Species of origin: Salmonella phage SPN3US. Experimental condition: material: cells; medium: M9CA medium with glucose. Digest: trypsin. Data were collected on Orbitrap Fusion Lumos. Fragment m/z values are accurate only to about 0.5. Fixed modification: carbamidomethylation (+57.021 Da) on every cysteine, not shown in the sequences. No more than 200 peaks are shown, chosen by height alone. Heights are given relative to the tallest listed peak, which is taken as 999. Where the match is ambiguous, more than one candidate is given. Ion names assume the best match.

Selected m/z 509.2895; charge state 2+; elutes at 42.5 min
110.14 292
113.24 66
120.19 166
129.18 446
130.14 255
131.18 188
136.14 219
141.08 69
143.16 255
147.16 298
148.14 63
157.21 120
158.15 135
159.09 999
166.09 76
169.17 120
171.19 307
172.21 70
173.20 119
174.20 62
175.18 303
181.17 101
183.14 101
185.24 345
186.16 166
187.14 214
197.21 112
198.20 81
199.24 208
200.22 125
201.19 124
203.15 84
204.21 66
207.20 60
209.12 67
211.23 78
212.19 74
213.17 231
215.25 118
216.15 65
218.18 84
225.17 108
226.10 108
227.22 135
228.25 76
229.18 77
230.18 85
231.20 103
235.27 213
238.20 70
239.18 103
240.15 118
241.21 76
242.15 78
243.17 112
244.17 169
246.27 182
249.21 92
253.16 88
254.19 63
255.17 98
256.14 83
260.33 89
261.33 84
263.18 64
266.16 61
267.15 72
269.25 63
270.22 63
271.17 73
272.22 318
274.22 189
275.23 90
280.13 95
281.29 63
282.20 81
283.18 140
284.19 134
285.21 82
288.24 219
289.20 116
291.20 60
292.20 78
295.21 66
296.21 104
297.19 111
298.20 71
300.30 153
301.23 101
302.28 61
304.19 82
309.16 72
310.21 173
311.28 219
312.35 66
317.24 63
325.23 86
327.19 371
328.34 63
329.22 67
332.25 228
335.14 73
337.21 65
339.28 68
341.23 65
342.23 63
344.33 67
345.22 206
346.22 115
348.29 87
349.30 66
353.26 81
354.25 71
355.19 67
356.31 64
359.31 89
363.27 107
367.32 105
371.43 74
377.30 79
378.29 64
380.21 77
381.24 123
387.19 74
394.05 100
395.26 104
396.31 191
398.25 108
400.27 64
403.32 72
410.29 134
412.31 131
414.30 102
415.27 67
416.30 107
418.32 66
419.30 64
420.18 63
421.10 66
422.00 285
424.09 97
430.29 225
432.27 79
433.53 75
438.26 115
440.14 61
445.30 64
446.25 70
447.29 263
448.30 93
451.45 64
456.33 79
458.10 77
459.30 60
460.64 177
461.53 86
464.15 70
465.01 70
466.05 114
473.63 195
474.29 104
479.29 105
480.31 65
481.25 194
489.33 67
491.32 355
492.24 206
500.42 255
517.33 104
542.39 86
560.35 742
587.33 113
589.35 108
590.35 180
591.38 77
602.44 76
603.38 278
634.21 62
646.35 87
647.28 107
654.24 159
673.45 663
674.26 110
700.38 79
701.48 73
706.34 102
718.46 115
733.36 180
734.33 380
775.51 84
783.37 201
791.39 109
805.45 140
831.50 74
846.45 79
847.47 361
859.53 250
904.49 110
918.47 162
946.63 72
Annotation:
y5: 560.35
y6: 673.45
y1-H2O: 129.18
b3-H2O: 327.19
y1: 147.16
y4: 447.29
p-H2O^2: 500.42
y7: 859.53
y3: 332.25
b3: 345.22
y6 13C: 674.26
y4 13C: 448.30
y2: 275.23
y8: 946.63
b2-H2O: 141.08
a3: 317.24
Peptide candidates:
1) ASWILDGKK - 99%
Formula: C47H76N12O13
Theoretical neutral mass: 1016.5655 Da
Precursor mass error: -1.0 ppm
Share of listed intensity explained: 16%
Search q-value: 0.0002
Order taken from the database: none